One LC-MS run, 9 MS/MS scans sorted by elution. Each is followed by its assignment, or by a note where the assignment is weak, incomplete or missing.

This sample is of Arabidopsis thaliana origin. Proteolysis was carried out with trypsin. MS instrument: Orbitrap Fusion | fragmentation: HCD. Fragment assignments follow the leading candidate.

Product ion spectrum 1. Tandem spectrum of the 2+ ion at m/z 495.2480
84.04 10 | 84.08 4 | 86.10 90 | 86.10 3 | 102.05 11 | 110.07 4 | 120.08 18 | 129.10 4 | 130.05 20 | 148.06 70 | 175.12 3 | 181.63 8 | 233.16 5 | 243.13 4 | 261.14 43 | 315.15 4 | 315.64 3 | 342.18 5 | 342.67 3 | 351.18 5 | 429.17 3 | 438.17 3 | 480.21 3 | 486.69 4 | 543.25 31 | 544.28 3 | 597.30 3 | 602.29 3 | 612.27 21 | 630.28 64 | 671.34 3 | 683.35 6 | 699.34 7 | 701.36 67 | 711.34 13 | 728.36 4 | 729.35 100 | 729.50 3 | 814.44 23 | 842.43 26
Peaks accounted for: 84.04 imm E-H2O, 86.10 imm L/I, 102.05 imm E, 130.05 y1-H2O, 148.06 y1, 243.13 y2-H2O, 261.14 y2, 315.64 b6^2, 543.25 b5, 602.29 a6, 612.27 b6-H2O, 630.28 b6, 701.36 a7, 711.34 b7-H2O, 729.35 b7, 814.44 a8, 842.43 b8
ID: GRDVDSVLE (98%)
Backbone bonds with an ion: 4 of 8
Protein: Uridine/cytidine kinase UKL1, chloroplastic (UKL2, Q9LK34)
Measured neutral mass: 988.481 Da
Peptide ends: one end was not made by the enzyme

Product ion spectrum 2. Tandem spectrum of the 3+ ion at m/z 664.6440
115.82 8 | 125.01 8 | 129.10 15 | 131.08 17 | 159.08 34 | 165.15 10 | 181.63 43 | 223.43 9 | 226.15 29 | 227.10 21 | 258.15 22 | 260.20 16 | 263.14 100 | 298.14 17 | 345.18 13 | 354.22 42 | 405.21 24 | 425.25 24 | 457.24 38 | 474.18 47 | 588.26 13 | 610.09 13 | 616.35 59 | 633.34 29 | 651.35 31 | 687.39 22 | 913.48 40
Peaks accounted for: 131.08 a2, 159.08 b2, 226.15 internal-PK, 227.10 internal-PE, 258.15 b3, 263.14 y2, 298.14 internal-PEA, 345.18 b4, 354.22 internal-PKQ, 425.25 internal-APKQ, 457.24 y8^2, 474.18 internal-PSSSD, 588.26 b7-H2O, 616.35 y5, 651.35 internal-PEAPKQ, 687.39 y6, 913.48 y8
ID: SAVSSSSPSSSDPEAPKQPF (90%)
Backbone bonds with an ion: 7 of 19
Measured neutral mass: 1990.910 Da
Peptide ends: one end was not made by the enzyme

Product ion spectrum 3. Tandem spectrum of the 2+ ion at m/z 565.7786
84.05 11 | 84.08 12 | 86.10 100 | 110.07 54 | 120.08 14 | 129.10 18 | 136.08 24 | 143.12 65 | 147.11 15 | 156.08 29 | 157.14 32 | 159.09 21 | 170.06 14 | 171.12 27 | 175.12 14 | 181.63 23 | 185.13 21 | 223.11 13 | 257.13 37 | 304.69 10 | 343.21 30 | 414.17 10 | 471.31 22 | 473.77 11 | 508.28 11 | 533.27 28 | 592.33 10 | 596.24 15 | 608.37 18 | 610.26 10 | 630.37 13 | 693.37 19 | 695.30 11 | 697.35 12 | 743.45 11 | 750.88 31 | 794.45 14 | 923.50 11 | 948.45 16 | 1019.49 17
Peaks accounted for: 86.10 imm L/I, 110.07 imm H, 136.08 imm Y, 156.08 y1, 157.14 a2, 185.13 b2, 257.13 y2, 533.27 y4
ID: IASYYYITH (95%)
Backbone bonds with an ion: 4 of 8
Measured neutral mass: 1129.543 Da
Peptide ends: one end was not made by the enzyme

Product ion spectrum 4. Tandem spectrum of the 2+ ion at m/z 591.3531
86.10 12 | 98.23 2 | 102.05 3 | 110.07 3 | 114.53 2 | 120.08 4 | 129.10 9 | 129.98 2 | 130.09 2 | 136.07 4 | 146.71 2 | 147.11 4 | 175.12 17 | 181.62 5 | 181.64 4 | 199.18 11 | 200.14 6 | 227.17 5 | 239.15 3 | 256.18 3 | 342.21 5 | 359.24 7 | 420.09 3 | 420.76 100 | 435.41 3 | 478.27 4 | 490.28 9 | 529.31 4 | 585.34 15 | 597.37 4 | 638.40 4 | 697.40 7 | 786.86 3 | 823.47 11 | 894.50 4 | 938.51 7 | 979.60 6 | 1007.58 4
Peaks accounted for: 86.10 imm L/I, 102.05 imm E, 175.12 y1, 199.18 a2, 227.17 b2, 256.18 internal-VR, 342.21 b3, 359.24 y3, 420.76 y7^2, 478.27 y8^2, 585.34 y5, 597.37 b5, 823.47 b7, 894.50 b8, 938.51 y8-NH3, 1007.58 b9
ID: LIDVRPEALR (99%)
Backbone bonds with an ion: 6 of 9
Measured neutral mass: 1180.692 Da
Peptide ends: one end was not made by the enzyme

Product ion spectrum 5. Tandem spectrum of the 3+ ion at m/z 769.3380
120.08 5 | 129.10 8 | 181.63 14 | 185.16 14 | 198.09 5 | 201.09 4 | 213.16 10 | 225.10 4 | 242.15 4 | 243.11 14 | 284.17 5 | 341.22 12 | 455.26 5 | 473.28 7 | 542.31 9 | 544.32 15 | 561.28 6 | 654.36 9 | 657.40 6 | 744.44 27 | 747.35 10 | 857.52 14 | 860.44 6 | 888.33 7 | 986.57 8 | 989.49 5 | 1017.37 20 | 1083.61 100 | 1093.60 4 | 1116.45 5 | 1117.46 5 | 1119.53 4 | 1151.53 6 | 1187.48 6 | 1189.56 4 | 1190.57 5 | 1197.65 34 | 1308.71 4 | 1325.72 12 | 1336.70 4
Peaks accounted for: 129.10 y1-H2O, 284.17 y2, 561.28 y4, 747.35 y5, 860.44 y6, 888.33 b8, 989.49 y7, 1017.37 b9, 1116.45 b10, 1117.46 b10 isotope, 1187.48 b11, 1189.56 y9, 1190.57 y9 isotope
ID: DSDSRPDDEVAEELWNYHK at M+1 (99%)
Backbone bonds with an ion: 9 of 18
Measured neutral mass: 2304.992 Da (M+1 peak)

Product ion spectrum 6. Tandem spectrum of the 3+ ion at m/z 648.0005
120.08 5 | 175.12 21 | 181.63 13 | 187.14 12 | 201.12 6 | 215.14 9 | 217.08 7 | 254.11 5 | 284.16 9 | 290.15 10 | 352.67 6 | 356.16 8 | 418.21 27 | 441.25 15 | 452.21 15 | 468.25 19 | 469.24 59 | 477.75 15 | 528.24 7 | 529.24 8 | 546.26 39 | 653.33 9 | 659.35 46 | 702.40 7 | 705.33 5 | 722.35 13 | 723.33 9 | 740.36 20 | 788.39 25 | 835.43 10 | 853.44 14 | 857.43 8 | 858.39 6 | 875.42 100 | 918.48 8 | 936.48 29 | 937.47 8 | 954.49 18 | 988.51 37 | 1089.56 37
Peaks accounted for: 175.12 y1, 187.14 internal-IT-CO, 201.12 internal-SI, 215.14 internal-IT, 217.08 internal-SE, 290.15 y2, 356.16 b4, 418.21 y3, 441.25 a5, 452.21 b5-NH3, 469.24 b5, 529.24 y4-NH3, 546.26 y4, 653.33 b7, 659.35 y5, 722.35 b8-H2O, 723.33 b8-NH3, 740.36 b8, 788.39 y6, 835.43 b9-H2O, 853.44 b9, 858.39 y7-NH3, 875.42 y7, 936.48 b10-H2O, 937.47 b10-NH3, 954.49 b10, 988.51 y8, 1089.56 y9
ID: PGSNLPSSITLSEIQQDR (99%)
Backbone bonds with an ion: 13 of 17
Measured neutral mass: 1940.980 Da

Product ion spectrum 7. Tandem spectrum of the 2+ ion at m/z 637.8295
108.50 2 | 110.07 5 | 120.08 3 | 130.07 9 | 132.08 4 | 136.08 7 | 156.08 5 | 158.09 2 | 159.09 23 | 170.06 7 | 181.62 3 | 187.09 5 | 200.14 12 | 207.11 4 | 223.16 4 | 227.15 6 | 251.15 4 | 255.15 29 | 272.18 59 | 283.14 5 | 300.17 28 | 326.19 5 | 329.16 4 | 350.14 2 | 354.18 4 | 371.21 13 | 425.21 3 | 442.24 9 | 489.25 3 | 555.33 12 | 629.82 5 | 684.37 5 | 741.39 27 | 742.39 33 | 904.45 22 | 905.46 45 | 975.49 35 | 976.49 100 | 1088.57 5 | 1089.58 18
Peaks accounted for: 136.08 imm Y, 158.09 y1-NH3, 159.09 imm W, 272.18 a2, 300.17 b2, 329.16 y3, 350.14 internal-YGE, 371.21 b3, 425.21 y4-NH3, 442.24 y4, 555.33 y5, 684.37 y6, 741.39 y7, 904.45 y8, 975.49 y9, 1088.57 y10
ID: WLAYGEIIN(-nh3)GR (70%)
Measured neutral mass: 1273.644 Da

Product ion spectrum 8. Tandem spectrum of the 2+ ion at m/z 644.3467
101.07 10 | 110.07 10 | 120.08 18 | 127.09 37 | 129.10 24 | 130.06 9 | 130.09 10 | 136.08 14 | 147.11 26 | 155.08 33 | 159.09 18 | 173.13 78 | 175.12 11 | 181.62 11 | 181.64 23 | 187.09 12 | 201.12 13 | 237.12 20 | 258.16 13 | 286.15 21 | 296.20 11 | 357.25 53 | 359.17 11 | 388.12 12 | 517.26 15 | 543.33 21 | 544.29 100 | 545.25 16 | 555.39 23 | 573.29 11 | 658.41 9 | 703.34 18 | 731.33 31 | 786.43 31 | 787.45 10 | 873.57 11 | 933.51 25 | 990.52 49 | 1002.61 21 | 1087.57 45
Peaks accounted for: 120.08 imm F, 127.09 internal-PG-CO, 129.10 y1-H2O, 130.09 y1-NH3, 147.11 y1, 155.08 internal-PG, 159.09 imm W, 173.13 a2, 201.12 b2, 357.25 y3, 359.17 internal-PGFG, 543.33 y4, 544.29 y9^2, 545.25 internal-PGFGW, 731.33 internal-PGFGWW, 786.43 y6, 933.51 y7, 990.52 y8, 1087.57 y9
ID: TVPGFGWWPIK (99%)
Backbone bonds with an ion: 7 of 10
Measured neutral mass: 1286.679 Da
Peptide ends: one end was not made by the enzyme

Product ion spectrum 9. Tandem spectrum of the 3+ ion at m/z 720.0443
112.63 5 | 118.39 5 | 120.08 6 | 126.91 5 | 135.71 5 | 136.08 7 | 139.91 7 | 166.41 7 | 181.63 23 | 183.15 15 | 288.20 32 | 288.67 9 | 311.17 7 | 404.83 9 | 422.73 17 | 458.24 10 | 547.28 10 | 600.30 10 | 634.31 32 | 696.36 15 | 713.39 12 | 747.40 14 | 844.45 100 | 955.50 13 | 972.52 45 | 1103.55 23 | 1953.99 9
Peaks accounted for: 288.20 y2, 311.17 b3-H2O, 422.73 y8^2, 547.28 y5, 600.30 b6, 634.31 y6, 747.40 y7, 844.45 y8, 955.50 b9, 972.52 y10, 1103.55 y11
ID: INTAAEILEVMGAPLSGSDLR at M+1 (99%)
Backbone bonds with an ion: 9 of 20
Measured neutral mass: 2157.111 Da (M+1 peak)